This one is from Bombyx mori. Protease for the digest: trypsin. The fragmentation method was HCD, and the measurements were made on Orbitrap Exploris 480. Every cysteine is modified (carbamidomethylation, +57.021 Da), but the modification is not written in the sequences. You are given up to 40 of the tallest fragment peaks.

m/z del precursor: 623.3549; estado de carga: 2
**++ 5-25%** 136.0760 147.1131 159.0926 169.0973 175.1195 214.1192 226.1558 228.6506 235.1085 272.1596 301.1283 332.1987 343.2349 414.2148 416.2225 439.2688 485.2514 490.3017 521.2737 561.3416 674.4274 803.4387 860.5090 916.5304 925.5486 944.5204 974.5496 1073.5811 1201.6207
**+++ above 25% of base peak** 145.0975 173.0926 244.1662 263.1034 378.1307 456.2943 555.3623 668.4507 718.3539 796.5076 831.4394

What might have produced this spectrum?
- TAVNWLAFVPK 99%

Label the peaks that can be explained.
145.0975 (a2) | 147.1131 (y1) | 159.0926 (imm W) | 173.0926 (b2) | 226.1558 (y2-H2O) | 244.1662 (y2) | 272.1596 (b3) | 332.1987 (internal LAF) | 343.2349 (y3) | 414.2148 (internal NWL) | 485.2514 (internal NWLA) | 490.3017 (y4) | 561.3416 (y5) | 674.4274 (y6) | 860.5090 (y7) | 974.5496 (y8)
Likely also present: TRYPAELLEQLVPAIR (3+), giving 175.1195 (y1) | 456.2943 (y4) | 555.3623 (y5) | 668.4507 (y6) | 718.3539 (b6) | 796.5076 (y7) | 831.4394 (b7) | 925.5486 (y8) | 944.5204 (b8) | 1201.6207 (b10)